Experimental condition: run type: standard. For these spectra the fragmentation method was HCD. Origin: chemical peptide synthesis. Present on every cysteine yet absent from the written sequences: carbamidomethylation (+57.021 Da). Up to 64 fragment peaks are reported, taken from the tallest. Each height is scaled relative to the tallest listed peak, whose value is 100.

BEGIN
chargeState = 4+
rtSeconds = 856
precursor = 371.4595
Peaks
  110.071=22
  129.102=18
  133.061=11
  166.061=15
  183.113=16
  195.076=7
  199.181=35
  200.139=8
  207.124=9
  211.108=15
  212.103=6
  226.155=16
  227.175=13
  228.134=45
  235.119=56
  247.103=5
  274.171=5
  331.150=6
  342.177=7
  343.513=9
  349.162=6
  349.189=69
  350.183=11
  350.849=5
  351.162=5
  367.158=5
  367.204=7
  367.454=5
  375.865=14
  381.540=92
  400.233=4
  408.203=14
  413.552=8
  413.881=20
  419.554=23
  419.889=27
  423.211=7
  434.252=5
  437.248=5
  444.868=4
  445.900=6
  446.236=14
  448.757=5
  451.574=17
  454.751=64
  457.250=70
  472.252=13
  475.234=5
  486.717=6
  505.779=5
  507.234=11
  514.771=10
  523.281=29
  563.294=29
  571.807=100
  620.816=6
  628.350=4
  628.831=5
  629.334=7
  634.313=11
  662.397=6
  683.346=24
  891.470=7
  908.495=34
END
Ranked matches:
- LLNPHPKPNPKNN (almost certain, 99%)
Elemental formula: C66H107N21O18 | Monoisotopic mass: 1481.8103 Da | Explained intensity: 76% | Neutral mass: 1481.809 Da
Fragment annotation: 133.061 (y1), 247.103 (y2), 472.252 (y4), 683.346 (y6), 342.177 (y6++), 908.495 (y8), 454.751 (y8++), 523.281 (y9++), 349.189 (y9+++), 571.807 (y10++), 381.540 (y10+++), 628.831 (y11++), 419.554 (y11+++), 457.250 (y12+++), 227.175 (b2), 891.470 (y8-NH3), 446.236 (y8-NH3++), 514.771 (y9-NH3++), 563.294 (y10-NH3++), 199.181 (a2), 367.204 (p-NH3++++), 200.139 (int LN-CO), 207.124 (int PH-CO), 212.103 (int NP), 226.155 (int PK), 228.134 (int LN), 235.119 (int PH), 349.162 (int NPH), 437.248 (int PKPN), 662.397 (int PKPNPK), 110.071 (imm. H), 367.454 (p-NH3++++ M+1), 419.889 (y11+++ M+1), 629.334 (y11++ M+1)